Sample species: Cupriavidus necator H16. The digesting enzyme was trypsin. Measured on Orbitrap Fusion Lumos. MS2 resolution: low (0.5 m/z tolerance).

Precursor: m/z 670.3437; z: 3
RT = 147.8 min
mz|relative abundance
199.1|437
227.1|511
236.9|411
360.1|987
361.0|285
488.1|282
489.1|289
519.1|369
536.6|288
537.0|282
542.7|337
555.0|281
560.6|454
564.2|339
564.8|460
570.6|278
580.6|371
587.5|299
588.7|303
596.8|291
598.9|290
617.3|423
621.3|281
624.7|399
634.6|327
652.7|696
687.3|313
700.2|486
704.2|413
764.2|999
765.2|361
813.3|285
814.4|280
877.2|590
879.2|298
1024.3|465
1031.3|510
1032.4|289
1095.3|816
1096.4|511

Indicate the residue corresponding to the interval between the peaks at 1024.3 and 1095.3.
The spacing of 71.0 matches alanine (A), whose residue mass is 71.0.

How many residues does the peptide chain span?
18 residues.

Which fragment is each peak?
360.1 = y4, 488.1 = y5, 617.3 = y6, 764.2 = y7, 877.2 = y8, 1024.3 = y9, 1095.3 = y10, 227.1 = b2, 519.1 = b4, 704.2 = b6, 199.1 = a2, 361.0 = y4 13C, 765.2 = y7 13C, 1096.4 = y10 13C

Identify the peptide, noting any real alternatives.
{"LLYEANPIAFLM[Oxidation]EQAGGR": "confident"}